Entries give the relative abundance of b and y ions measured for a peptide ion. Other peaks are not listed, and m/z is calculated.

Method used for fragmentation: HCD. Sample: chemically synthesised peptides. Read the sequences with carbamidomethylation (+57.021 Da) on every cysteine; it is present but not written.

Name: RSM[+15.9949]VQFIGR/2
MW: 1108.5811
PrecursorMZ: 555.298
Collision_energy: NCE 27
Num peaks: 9
175.12 100 y_1
232.14 12 y_2
383.19 16 b_6++
439.73 19 b_7++
618.30 35 b_5
765.37 74 b_6
878.46 81 b_7
935.48 59 b_8
953.49 58 y_8

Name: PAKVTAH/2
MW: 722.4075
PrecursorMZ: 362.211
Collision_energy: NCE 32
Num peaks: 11
156.08 100 y_1
169.10 14 b_2
227.11 27 y_2
278.17 4 y_5++
297.19 5 b_3
313.68 5 y_6++
328.16 30 y_3
396.26 6 b_4
427.23 26 y_4
555.32 22 y_5
626.36 22 y_6

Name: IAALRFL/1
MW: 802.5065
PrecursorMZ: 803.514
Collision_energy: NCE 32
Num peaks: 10
185.13 30 b_2
256.17 72 b_3
279.17 11 y_2
369.25 9 b_4
435.27 9 y_3
525.35 76 b_5
548.36 6 y_4
619.39 3 y_5
672.42 18 b_6
690.43 100 y_6

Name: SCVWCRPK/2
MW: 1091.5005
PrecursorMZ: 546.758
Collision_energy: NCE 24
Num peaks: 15
147.11 2 y_1
244.17 15 y_2
248.07 69 b_2
347.14 31 b_3
373.69 3 y_5++
400.27 13 y_3
423.23 21 y_6++
425.18 3 b_6++
503.24 19 y_7++
533.22 8 b_4
560.30 39 y_4
693.25 2 b_5
746.38 100 y_5
845.45 65 y_6
849.35 15 b_6

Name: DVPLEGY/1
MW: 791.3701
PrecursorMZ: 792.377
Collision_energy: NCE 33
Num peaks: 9
182.08 30 y_1
215.10 10 b_2
239.10 9 y_2
312.16 28 b_3
368.15 19 y_3
425.24 4 b_4
481.23 8 y_4
554.28 5 b_5
578.28 100 y_5

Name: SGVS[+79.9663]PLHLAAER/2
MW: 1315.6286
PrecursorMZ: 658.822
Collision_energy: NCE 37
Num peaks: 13
145.06 7 b_2
175.12 53 y_1
244.13 5 b_3
304.16 7 y_2
348.69 32 y_6++
375.20 17 y_3
405.24 4 y_7++
446.24 63 y_4
453.76 19 y_8++
559.32 76 y_5
696.38 100 y_6
809.46 38 y_7
906.52 44 y_8

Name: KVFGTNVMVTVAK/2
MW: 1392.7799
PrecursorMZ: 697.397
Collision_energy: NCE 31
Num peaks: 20
147.11 50 y_1
218.15 70 y_2
228.17 26 b_2
317.22 17 y_3
418.27 33 y_4
488.77 7 b_9++
517.33 9 y_5
539.29 9 b_10++
647.35 15 b_6
648.37 30 y_6
746.42 22 b_7
861.49 17 y_8
877.46 9 b_8
962.53 7 y_9
976.53 28 b_9
1019.56 35 y_10
1077.58 37 b_10
1166.62 100 y_11
1176.64 9 b_11
1265.69 33 y_12

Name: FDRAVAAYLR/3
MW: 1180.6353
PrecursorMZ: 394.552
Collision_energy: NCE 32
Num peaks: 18
175.12 74 y_1
210.11 9 b_3++
226.14 2 y_3++
245.62 4 b_4++
263.10 4 b_2
288.20 57 y_2
419.20 49 b_3
451.27 98 y_3
460.28 24 y_8++
490.24 53 b_4
517.79 41 y_9++
522.30 100 y_4
589.31 47 b_5
593.34 82 y_5
660.35 40 b_6
692.41 6 y_6
731.38 8 b_7
763.45 5 y_7

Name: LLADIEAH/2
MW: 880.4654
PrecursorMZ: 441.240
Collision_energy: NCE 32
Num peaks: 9
156.08 100 y_1
227.11 56 y_2
227.18 32 b_2
356.16 24 y_3
413.24 8 b_4
469.24 18 y_4
584.27 23 y_5
655.30 76 y_6
768.39 17 y_7

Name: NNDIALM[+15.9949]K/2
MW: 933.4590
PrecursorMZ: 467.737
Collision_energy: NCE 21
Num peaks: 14
147.11 25 y_1
229.09 62 b_2
294.15 22 y_2
344.12 38 b_3
407.23 29 y_3
410.72 17 y_7++
457.20 14 b_4
478.27 100 y_4
528.24 5 b_5
591.35 55 y_5
641.33 3 b_6
706.38 91 y_6
788.36 6 b_7
820.42 12 y_7

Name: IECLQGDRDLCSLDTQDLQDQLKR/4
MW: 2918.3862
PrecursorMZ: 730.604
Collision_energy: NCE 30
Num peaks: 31
175.12 21 y_1
243.13 55 b_2
303.21 7 y_2
403.16 35 b_3
416.30 4 y_3
450.77 15 y_7++
508.28 11 y_8++
516.25 1 b_4
544.36 14 y_4
572.31 7 y_9++
622.83 28 y_10++
644.31 4 b_5
659.38 22 y_5
680.35 20 y_11++
702.02 6 y_17+++
736.89 11 y_12++
759.37 47 y_19+++
780.40 14 y_13++
787.44 25 y_6
802.06 51 y_20+++
839.75 40 y_21+++
860.42 12 y_14++
893.09 100 y_22+++
900.53 15 y_7
936.11 44 y_23+++
1015.55 25 y_8
1087.48 4 b_9
1143.61 9 y_9
1200.57 2 b_10
1244.66 8 y_10
1359.69 11 y_11

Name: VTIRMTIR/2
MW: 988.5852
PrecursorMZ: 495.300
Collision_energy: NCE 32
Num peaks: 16
175.12 100 y_1
201.12 26 b_2
288.20 7 y_2
338.70 4 y_5++
351.70 2 b_6++
389.25 8 y_3
395.24 8 y_6++
445.77 8 y_7++
470.31 8 b_4
520.29 24 y_4
601.35 7 b_5
676.39 3 y_5
702.40 18 b_6
789.48 2 y_6
815.48 27 b_7
890.52 2 y_7

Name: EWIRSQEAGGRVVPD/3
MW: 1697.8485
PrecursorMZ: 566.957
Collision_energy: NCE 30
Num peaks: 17
134.04 13 y_1
231.10 100 y_2
316.13 3 b_2
330.17 4 y_3
585.34 2 y_5
635.83 30 y_12++
642.36 6 y_6
685.35 11 b_12++
692.37 51 y_13++
699.38 47 y_7
734.89 41 b_13++
770.42 28 y_8
783.41 7 b_14++
785.41 6 y_14++
800.40 3 b_6
899.46 9 y_9
929.45 3 b_7